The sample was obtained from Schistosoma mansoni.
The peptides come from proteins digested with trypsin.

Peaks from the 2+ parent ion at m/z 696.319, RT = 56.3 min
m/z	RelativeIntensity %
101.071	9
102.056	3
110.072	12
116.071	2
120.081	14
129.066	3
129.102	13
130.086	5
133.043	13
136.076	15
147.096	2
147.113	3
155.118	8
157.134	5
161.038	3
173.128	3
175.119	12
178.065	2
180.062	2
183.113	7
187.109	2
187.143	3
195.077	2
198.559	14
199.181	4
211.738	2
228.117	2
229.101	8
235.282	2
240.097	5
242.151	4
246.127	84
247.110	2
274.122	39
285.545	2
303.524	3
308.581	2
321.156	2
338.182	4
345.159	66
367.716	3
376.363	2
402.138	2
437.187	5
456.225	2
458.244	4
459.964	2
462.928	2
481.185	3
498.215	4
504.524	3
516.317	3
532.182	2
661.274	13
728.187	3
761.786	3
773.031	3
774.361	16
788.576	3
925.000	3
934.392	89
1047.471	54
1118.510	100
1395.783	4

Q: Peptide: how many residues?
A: A total of 10 residues.

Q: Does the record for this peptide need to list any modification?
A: Yes, namely carbamidomethylation on C1, carbamidomethylation on C5 and carbamidomethylation on C8.

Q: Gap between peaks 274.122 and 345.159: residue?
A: A gap of 71.037 fits alanine (A), residue mass 71.037.

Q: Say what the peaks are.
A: 175.119 y1 +R; 338.182 y2 +Y; 498.215 y3 +C[+57.0215]; 661.274 y4 +Y; 774.361 y5 +L; 934.392 y6 +C[+57.0215]; 1047.471 y7 +I; 1118.510 y8 +A; 274.122 b2 +C[+57.0215]L; 345.159 b3 +A; 458.244 b4 +I; 321.156 y2-NH3; 481.185 y3-NH3; 133.043 a1; 246.127 a2; 437.187 internal C[+57.0215]LY; 136.076 imm(Y)

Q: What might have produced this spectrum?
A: C[+57.0215]LAIC[+57.0215]LYC[+57.0215]YR [99%]

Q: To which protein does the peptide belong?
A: Apple domain-containing protein (A0A3Q0KUW7), residues 48 to 57.